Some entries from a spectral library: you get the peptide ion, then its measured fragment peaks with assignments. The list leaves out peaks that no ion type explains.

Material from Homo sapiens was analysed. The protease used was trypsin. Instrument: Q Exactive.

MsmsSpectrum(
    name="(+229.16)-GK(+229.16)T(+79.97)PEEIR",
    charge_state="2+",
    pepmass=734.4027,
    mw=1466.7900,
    mz_values=[112.087, 158.092, 175.119, 199.107, 227.102, 230.170, 271.176, 287.191, 288.202, 356.144, 417.245, 541.815, 616.453, 626.314, 643.340, 644.449, 685.413, 726.375, 727.485, 1082.625],
    intensity_values=[11, 15, 65, 5, 7, 83, 6, 7, 76, 13, 16, 11, 12, 5, 87, 14, 100, 7, 78, 18],
    assignment=["imm. R-NH3", "y1-NH3", "y1", "internal PE-CO", "internal PE", "intact tag", "y2-NH3", "b1", "y2", "internal PEE", "y3", "b6-H3PO4++", "a2", "y5-NH3", "y5", "b2", "precursor-H3PO4++", "y6-H3PO4", "b3-H3PO4", "b6-H3PO4"]
)
P(correct): 99%

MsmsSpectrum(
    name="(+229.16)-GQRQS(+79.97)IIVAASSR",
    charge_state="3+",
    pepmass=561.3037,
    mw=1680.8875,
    mz_values=[112.087, 158.092, 175.119, 230.170, 245.124, 286.179, 384.719, 415.250, 491.257, 528.644, 554.324, 590.326, 703.411],
    intensity_values=[19, 21, 40, 100, 10, 18, 37, 11, 26, 9, 11, 24, 17],
    assignment=["imm. R-NH3", "y1-NH3", "y1", "intact tag", "y2-NH3", "b3++", "b5-H3PO4++", "b2", "y5", "precursor-H3PO4+++", "b3-NH3", "y6", "y7"]
)
P(correct): 99%